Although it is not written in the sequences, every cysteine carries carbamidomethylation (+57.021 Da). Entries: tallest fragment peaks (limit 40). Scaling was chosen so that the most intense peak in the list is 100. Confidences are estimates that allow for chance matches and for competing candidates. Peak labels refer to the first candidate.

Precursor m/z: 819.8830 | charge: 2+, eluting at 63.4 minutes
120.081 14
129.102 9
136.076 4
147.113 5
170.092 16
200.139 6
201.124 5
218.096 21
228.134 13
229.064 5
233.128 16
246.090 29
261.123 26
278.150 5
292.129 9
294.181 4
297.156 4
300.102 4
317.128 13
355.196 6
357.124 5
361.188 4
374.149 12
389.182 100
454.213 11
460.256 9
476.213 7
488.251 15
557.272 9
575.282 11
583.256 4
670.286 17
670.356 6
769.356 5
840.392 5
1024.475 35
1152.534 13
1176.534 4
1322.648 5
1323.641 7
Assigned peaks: 147.113 [y1 +K] | 294.181 [y2 +F] | 454.213 [y3 +C] | 583.256 [y4 +E] | 670.286 [y5 +S] | 769.356 [y6 +V] | 840.392 [y7 +A] | 1024.475 [y9 +PS] | 1152.534 [y11 +GA] | 1322.648 [y13 +GL] | 246.090 [b2 +NM] | 317.128 [b3 +A] | 374.149 [b4 +G] | 129.102 [y1-H2O] | 229.064 [b2-NH3] | 300.102 [b3-NH3] | 357.124 [b4-NH3] | 218.096 [a2] | 228.134 [internal GLG] | 355.196 [internal PSAV] | 120.081 [imm(F)] | 1323.641 [y13 M+1]
Call: NMAGLGAPSAVSECFK
Probability: 99%
Mods: only the fixed ones
Calculated mass: 1637.7542 Da
Precursor mass error: -1.7 ppm
Protein: Myomesin-1 (MYOM1, P52179)
Taxon: Homo sapiens
Measured neutral mass: 1637.751 Da
Order not fixed by the main ion series: N1-M2, G6-A7, P8-S9

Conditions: Species of origin: Homo sapiens. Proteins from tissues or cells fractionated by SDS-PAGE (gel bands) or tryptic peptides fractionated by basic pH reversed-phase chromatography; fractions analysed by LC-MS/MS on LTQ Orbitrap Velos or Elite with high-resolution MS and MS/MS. Experimental condition: clinical group: histologically normal; time: adult; material: heart; extract: basic reversed-phase peptide fractionation; method: basic reversed-phase fractionation, LTQ Orbitrap Elite; fraction: 08. Peptide fragmentation: HCD.